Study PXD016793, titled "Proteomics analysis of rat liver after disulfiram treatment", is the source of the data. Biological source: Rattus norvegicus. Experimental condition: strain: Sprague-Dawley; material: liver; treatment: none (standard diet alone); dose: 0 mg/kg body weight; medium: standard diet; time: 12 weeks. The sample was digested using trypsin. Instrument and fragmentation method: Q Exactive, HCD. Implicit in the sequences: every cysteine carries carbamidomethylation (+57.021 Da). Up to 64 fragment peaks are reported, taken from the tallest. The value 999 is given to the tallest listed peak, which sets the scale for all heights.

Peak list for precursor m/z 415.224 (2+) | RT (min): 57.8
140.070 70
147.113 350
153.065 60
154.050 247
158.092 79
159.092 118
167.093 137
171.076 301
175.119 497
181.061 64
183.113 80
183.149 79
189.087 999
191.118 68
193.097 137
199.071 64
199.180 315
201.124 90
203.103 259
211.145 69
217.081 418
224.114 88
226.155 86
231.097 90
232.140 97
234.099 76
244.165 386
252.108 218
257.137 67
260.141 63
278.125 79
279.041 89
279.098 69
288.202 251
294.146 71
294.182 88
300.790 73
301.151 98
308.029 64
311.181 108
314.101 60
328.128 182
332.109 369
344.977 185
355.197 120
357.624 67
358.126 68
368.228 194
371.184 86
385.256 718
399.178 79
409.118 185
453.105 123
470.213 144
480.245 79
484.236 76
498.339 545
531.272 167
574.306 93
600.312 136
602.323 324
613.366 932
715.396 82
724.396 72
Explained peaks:
* 175.12 = y1 +R
* 288.20 = y2 +L
* 385.26 = y3 +P
* 498.34 = y4 +L
* 613.37 = y5 +D
* 217.08 = b2 +SE
* 332.11 = b3 +D
* 158.09 = y1-NH3
* 368.23 = y3-NH3
* 724.40 = y6-H2O
* 199.07 = b2-H2O
* 314.10 = b3-H2O
* 189.09 = a2
* 183.15 = int(LP-CO)
* 211.15 = int(LP)
Rank 1: SEDLPLR
Confidence in the match: 0.99
Modifications: none; Elemental formula: C35H60N10O13; Matched intensity: 46%; Source protein: Extended synaptotagmin-1 (Esyt1, Q9Z1X1); Protein positions: 796-802; Neutral mass: 828.433 Da; Order not shown by the fragments: S1-E2